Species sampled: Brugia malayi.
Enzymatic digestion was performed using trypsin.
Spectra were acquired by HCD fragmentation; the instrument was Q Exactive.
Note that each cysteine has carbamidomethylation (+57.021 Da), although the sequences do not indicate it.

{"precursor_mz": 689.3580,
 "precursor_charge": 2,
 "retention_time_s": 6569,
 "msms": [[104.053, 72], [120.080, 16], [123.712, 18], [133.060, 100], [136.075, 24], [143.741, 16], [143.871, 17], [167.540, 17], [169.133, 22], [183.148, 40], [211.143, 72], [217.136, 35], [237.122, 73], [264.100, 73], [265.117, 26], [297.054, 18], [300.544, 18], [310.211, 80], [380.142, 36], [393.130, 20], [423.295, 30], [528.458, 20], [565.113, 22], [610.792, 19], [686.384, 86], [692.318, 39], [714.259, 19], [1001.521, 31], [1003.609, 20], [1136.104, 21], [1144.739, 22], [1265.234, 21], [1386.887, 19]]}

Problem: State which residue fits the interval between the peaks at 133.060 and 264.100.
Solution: Gap 131.040: methionine (M), residue mass 131.040.

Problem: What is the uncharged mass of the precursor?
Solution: 1376.701 Da; that is (m/z − 1.00728) times 2.

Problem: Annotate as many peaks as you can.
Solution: 133.060 = y1 +N, 264.100 = y2 +M, 686.384 = y6, 265.117 = b2 +TY, 380.142 = b3 +D, 692.318 = b6 +VNV, 1001.521 = b9 +PLV, 237.122 = a2, 183.148 = int PL-CO, 211.143 = int PL, 310.211 = int VPL, 423.295 = int PLVL, 104.053 = Imm-M, 136.075 = Imm-Y

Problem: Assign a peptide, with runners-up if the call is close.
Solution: TYDVNVPLVLMN
Assignment confidence: high
Other contenders: none

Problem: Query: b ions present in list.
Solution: b2, b3, b6 and b9.

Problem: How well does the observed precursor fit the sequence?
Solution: From the calculated m/z, 689.3578, an error of +0.3 ppm follows.

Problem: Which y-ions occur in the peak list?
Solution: y1, y2 and y6.

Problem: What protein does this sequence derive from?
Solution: UTP--glucose-1-phosphate uridylyltransferase (Bm13963, A0A1I9G4L1), residues 186 to 197.